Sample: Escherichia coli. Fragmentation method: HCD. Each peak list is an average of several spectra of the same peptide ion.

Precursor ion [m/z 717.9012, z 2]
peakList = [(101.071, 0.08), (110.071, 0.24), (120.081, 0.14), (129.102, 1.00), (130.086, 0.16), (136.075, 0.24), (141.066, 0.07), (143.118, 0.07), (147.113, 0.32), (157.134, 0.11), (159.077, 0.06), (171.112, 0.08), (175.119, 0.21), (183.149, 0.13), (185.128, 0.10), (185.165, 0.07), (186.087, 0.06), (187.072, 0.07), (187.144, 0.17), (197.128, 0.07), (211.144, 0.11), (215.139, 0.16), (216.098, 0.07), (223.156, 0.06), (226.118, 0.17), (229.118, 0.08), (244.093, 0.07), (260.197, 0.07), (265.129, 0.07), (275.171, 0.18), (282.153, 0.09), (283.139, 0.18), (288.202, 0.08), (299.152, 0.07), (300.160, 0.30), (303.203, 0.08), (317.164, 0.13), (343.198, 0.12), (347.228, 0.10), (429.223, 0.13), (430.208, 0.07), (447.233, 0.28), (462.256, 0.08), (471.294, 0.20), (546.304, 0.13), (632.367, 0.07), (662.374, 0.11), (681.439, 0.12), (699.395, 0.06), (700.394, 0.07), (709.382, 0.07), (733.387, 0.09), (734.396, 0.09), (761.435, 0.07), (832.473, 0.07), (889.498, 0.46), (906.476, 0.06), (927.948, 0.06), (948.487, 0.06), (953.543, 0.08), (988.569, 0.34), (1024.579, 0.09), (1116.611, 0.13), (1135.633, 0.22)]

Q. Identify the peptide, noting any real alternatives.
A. GNKFVGAVSIDSLK, 99%

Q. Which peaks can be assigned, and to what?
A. {"y1-H2O": 129.102, "y9": 889.498, "y10": 988.569, "y1": 147.113, "b4": 447.233, "y11": 1135.633, "b3-NH3": 283.139, "y1-NH3": 130.086, "imm. F": 120.081, "b5": 546.304, "b4-H2O": 429.223, "y6": 662.374, "y3": 347.228, "b3-H2O": 282.153, "y4": 462.256, "y12^2": 632.367, "y8": 832.473, "b4-NH3": 430.208, "precursor-NH3^2": 709.382, "y2": 260.197, "y7": 761.435}

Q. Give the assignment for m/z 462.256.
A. m/z 462.256, ion y4, the last 4 residues (DSLK), charge 1+.

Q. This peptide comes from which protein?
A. Glycine betaine/proline betaine transport system ATP-binding protein ProV (proV, P14175), residues 317 to 330.

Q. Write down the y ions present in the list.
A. y1, y2, y3, y4, y6, y7, y8, y9, y10, y11 and y12.